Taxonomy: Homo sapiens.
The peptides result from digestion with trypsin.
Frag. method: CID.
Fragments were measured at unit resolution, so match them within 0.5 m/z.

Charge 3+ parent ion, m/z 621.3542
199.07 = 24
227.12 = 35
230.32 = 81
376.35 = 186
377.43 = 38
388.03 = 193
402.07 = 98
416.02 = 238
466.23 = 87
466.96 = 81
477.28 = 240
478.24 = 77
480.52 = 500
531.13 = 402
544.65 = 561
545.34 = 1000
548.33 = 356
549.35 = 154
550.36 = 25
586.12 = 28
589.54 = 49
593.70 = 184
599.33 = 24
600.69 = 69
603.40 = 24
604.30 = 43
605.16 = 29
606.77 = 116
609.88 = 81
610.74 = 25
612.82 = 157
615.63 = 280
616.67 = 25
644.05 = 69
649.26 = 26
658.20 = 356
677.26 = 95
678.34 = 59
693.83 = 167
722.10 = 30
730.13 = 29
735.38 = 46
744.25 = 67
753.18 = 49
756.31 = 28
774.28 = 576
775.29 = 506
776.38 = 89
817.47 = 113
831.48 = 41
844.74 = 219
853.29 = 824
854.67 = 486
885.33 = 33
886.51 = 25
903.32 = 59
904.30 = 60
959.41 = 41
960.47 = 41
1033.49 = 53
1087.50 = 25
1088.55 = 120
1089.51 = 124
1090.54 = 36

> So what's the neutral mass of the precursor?
1861.041 Da = 3 × (m/z − 1.00728).

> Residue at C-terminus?
K, lysine.

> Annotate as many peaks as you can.
376.35 y1+ +K[TMT6plex]
477.28 y2+ +T
548.33 y3+ +A
677.26 y4+ +E
774.28 y5+ +P
388.03 y5++
903.32 y6+ +E
609.88 y9++ +GEE
416.02 b4++
959.41 b5+ +E
480.52 b5++
1088.55 b6+ +E
544.65 b6++
593.70 b7++ +P
658.20 b8++ +E
693.83 b9++ +A
615.63 prec-H2O+++
377.43 y1+ iso1
478.24 y2+ iso1
549.35 y3+ iso1

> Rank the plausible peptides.
[TMT6plex]-K[TMT6plex]GGEEEPEATK[TMT6plex]
Certainty: 99%
Runners-up: none close

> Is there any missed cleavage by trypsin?
1 in total, after K1.

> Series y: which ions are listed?
y1, y2, y3, y4, y5, y6 and y9.

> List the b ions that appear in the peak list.
b4, b5, b6, b7, b8 and b9.

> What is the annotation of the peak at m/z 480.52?
The peak at m/z 480.52 is assigned to b5++, which represents the first 5 residues (KGGEE), charge 2+.